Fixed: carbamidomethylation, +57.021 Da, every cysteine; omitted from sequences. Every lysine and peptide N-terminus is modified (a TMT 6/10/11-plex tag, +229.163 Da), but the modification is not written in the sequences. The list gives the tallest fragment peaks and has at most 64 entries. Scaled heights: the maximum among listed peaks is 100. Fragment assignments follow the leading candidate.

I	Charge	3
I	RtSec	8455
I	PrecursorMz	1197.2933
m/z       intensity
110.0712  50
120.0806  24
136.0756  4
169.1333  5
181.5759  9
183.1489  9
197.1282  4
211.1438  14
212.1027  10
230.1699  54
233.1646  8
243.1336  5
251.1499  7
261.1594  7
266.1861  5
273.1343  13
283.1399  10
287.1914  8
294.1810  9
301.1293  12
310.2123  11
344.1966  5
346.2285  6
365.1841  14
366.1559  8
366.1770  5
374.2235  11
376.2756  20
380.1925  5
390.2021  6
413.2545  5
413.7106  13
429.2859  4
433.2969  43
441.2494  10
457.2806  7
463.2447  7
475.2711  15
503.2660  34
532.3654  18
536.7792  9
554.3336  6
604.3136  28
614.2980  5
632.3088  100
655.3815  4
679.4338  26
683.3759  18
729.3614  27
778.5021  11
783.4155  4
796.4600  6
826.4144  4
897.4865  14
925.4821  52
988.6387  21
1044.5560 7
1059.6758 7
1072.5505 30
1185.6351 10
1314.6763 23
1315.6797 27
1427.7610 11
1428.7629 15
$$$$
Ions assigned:
376.28 → y1
433.30 → y2
532.37 → y3
679.43 → y4
778.50 → y5
988.64 → y7
1059.68 → y8
287.19 → b1
374.22 → b2
503.27 → b3
632.31 → b4
729.36 → b5
826.41 → b6
925.48 → b7
1072.55 → b8
1185.64 → b9
1314.68 → b10
1427.76 → b11
614.30 → b4-18
346.23 → a2
475.27 → a3
604.31 → a4
897.49 → a7
1044.56 → a8
169.13 → int(PV-28)
183.15 → int(PL-28)
197.13 → int(PV)
211.14 → int(PL)
212.10 → int(PN)
233.16 → int(FL-28)
243.13 → int(LE)
251.15 → int(IH)
261.16 → int(FL)
273.13 → int(HY-28)
283.14 → int(PNA)
294.18 → int(PPV)
301.13 → int(HY)
310.21 → int(PLV)
344.20 → int(PVF)
380.19 → int(EIH)
390.20 → int(FLE)
441.25 → int(PPVF)
457.28 → int(PVFL)
554.33 → int(PPVFL)
683.38 → int(PPVFLE)
110.07 → immonium H
120.08 → immonium F
136.08 → immonium Y
230.17 → tag ion
1315.68 → b10+i
1428.76 → b11+i
ID: GSEEPPVFLEIHYM(ox)GSPNATEAPLVFVGK 0.99
Precursor mass error: +0.0 ppm
Cleavages seen: 18 of 28
Organism: Mus musculus
Measured neutral mass: 3588.858 Da
Residues the ladder does not order: H12-E21, P23-L24

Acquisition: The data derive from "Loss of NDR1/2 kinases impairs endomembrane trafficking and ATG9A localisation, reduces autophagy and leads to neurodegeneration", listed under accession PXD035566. Sample from Mus musculus. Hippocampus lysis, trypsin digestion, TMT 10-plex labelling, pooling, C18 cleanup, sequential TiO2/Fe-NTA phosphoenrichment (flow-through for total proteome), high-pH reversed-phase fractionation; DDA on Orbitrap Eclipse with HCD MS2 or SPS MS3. Sample conditions: strain: C57BL/6J background; material: hippocampus; time: postnatal day 20; extract: total proteome (phospho-enrichment flow-through), high-pH reversed-phase fraction; tmt mix: 5 control and 5 Ndr1/2 double knockout hippocampi; fraction: high-pH fraction 4. Digest: trypsin. Fragment spectra were generated by HCD and measured on Orbitrap Eclipse.